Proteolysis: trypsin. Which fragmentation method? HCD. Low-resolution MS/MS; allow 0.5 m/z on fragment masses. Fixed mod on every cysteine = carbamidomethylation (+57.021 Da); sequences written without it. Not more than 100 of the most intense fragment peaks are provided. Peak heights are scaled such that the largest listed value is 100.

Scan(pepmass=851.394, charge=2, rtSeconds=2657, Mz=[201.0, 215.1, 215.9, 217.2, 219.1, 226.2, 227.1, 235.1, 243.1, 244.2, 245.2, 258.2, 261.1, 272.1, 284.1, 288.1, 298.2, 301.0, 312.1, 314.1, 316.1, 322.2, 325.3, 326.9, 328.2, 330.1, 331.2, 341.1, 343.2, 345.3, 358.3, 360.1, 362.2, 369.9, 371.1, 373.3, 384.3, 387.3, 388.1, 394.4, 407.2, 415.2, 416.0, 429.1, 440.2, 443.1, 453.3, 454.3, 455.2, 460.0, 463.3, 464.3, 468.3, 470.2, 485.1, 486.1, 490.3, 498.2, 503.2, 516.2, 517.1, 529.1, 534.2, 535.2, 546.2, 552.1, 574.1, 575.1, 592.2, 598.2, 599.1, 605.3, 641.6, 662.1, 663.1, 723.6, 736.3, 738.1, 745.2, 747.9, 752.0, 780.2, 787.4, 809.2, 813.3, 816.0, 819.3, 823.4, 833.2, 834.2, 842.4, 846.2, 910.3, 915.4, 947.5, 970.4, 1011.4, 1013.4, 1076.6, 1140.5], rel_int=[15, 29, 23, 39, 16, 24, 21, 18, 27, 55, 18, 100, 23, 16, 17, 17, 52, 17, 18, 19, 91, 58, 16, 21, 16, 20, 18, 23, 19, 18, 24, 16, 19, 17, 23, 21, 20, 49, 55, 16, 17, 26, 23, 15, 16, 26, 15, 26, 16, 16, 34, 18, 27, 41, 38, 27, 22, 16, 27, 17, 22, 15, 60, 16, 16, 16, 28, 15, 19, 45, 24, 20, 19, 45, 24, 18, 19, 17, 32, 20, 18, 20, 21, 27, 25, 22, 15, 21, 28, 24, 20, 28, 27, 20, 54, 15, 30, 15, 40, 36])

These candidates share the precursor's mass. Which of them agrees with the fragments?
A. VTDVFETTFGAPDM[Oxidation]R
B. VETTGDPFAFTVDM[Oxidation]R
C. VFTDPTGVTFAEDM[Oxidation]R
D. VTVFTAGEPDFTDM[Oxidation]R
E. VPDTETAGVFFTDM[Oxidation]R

A, that is, VTDVFETTFGAPDM[Oxidation]R. Tally of matched b and y ions: 11 for A, 2 for B, 3 for C, 2 for D and 2 for E.

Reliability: 99%
Peak identities: 201.0 [b2+] | 288.1 [a3+] | 298.2 [b3-H2O+] | 316.1 [b3+] | 322.2 [y2+] | 415.2 [b4+] | 516.2 [y4-H2O+] | 534.2 [y4+] | 535.2 [y4+ isotope] | 605.3 [y5+] | 662.1 [y6+] | 663.1 [y6+ isotope] | 842.4 [parent-H2O++] | 910.3 [y8+] | 1011.4 [y9+] | 1140.5 [y10+]